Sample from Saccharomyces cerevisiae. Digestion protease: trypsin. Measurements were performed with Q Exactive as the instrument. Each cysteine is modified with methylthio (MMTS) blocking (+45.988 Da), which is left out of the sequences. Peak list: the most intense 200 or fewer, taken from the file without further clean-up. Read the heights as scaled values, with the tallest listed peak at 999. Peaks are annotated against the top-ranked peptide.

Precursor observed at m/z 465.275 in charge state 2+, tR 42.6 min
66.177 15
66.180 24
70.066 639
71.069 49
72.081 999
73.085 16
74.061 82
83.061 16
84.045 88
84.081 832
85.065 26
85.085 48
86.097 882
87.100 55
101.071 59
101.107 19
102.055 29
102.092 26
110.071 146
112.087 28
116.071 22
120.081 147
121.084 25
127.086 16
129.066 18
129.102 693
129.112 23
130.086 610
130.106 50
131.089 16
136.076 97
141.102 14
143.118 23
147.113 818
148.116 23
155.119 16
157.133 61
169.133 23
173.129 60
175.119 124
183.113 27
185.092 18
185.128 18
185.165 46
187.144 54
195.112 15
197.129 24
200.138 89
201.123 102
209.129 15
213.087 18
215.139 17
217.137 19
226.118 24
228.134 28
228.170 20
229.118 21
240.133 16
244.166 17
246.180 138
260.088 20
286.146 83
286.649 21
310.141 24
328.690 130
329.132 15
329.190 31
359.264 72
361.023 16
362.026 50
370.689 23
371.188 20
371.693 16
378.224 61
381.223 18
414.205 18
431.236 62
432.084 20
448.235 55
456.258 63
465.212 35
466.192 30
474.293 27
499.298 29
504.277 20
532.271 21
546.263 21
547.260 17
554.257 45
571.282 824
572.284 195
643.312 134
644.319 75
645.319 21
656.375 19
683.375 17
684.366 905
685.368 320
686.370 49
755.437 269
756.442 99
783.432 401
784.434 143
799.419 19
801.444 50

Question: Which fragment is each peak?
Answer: 147.113 is y1; 246.180 is y2; 359.264 is y3; 474.293 is y4; 185.128 is b2; 456.258 is b4; 571.282 is b5; 286.146 is b5^2; 684.366 is b6; 783.432 is b7; 129.102 is y1-H2O; 130.086 is y1-NH3; 228.170 is y2-H2O; 554.257 is b5-NH3; 157.133 is a2; 656.375 is a6; 755.437 is a7; 201.123 is DL-CO internal; 229.118 is DL internal; 72.081 is imm V; 84.081 is imm K-NH3; 86.097 is imm L/I; 101.107 is imm K; 112.087 is imm R-NH3; 129.112 is imm R; 73.085 is imm V iso1; 85.085 is imm K-NH3 iso1; 87.100 is imm L/I iso1; 130.106 is y1-H2O iso1; 131.089 is y1-NH3 iso1; 148.116 is y1 iso1; 286.649 is b5^2 iso1; 572.284 is b5 iso1; 685.368 is b6 iso1; 686.370 is b6 iso2; 756.442 is a7 iso1; 784.434 is b7 iso1

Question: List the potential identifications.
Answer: LARDDLVK
Probability correct: 99%